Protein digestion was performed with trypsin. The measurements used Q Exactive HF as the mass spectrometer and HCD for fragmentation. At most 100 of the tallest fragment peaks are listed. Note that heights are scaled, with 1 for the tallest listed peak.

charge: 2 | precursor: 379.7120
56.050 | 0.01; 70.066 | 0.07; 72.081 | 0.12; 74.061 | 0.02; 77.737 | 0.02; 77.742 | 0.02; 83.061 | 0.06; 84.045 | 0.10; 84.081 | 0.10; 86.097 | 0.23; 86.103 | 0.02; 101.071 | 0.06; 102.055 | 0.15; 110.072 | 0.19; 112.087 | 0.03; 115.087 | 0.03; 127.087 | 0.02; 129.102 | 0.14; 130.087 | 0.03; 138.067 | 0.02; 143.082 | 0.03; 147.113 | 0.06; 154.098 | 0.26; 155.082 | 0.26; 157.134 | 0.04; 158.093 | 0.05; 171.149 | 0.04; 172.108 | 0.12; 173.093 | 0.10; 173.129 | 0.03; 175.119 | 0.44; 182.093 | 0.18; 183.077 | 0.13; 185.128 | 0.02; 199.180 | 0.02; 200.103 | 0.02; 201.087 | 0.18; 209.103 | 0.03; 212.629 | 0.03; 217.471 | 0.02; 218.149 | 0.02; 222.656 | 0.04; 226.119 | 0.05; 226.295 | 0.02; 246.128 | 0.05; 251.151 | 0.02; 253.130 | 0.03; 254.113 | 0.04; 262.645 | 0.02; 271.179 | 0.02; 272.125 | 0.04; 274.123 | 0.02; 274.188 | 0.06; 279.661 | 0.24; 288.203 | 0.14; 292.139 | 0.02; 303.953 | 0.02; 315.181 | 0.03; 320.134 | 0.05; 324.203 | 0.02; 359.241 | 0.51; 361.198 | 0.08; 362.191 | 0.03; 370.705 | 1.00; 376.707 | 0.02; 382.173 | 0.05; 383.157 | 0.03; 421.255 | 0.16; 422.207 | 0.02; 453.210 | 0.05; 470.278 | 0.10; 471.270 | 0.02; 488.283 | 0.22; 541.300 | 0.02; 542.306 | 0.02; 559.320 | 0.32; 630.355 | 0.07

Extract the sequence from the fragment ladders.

The precursor at m/z 379.7120, charge 2+, has a neutral mass of 757.409 Da.

The y ions, taken from the C-terminus, build up from water plus a proton (19.018):
y1 175.119: +156.101 = R
y2 288.203: +113.084 = L/I
y3 359.241: +71.038 = A
y4 488.283: +129.042 = E
y5 559.320: +71.037 = A
y6 630.355: +71.035 = A
Step from the last y ion to MH+: 128.06 = Q

QAAEAIR, calculated mass 757.408 Da, is the peptide that was matched. The mass differences alone cannot distinguish L from I.

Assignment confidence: very high, 99%
Fragment assignments: precursor-H2O++ = 370.71 | y3 = 359.24 | y1 = 175.12 | y5 = 559.32 | imm. L/I = 86.10 | y4 = 488.28 | b2-H2O = 182.09 | internal AE = 201.09 | imm. E = 102.06 | y2 = 288.20 | b2-NH3 = 183.08 | a2 = 172.11 | y4-H2O = 470.28 | internal AE-CO = 173.09 | imm. E-H2O = 84.05 | y6 = 630.36 | a1 = 101.07 | b5-H2O = 453.21 | b4-H2O = 382.17 | y1-NH3 = 158.09 | b3-NH3 = 254.11 | internal AAE = 272.13 | internal AI-CO = 157.13 | imm. R-NH3 = 112.09 | internal AA = 143.08 | b4-NH3 = 383.16 | internal AA-CO = 115.09 | b3-H2O = 253.13 | b2 = 200.10 | y2-NH3 = 271.18 | internal AI = 185.13